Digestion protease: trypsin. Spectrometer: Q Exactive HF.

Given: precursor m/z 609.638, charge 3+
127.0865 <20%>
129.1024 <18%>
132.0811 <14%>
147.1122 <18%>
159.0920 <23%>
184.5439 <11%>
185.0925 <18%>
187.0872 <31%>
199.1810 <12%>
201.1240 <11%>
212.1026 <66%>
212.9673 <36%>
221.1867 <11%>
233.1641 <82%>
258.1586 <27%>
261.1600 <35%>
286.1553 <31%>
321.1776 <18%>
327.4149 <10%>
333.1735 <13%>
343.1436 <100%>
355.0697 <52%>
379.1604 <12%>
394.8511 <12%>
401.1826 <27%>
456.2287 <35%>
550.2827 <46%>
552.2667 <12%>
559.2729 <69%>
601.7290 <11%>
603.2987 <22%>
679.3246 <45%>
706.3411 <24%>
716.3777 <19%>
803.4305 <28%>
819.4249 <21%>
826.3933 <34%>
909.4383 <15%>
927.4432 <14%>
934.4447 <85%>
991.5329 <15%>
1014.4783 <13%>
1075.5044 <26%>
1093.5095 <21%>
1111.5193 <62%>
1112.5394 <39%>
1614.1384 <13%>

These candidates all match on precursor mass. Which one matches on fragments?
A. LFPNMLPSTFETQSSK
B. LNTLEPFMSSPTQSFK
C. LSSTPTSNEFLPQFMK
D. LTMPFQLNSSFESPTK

A fits best.

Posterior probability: 99%
Annotation: 147.1122 (y1), 321.1776 (y3), 550.2827 (y5), 679.3246 (y6), 826.3933 (y7), 927.4432 (y8), 1014.4783 (y9), 1111.5193 (y10), 261.1600 (b2), 603.2987 (b5), 716.3777 (b6), 129.1024 (y1-H2O), 909.4383 (y8-H2O), 1093.5095 (y10-H2O), 233.1641 (a2), 343.1436 (PNM internal), 456.2287 (PNML internal)
Probably mixed in: VWDLFPEADK/2 at m/z 610.30, with 286.1553 (b2), 401.1826 (b3), 559.2729 (y5), 706.3411 (y6), 819.4249 (y7), 934.4447 (y8)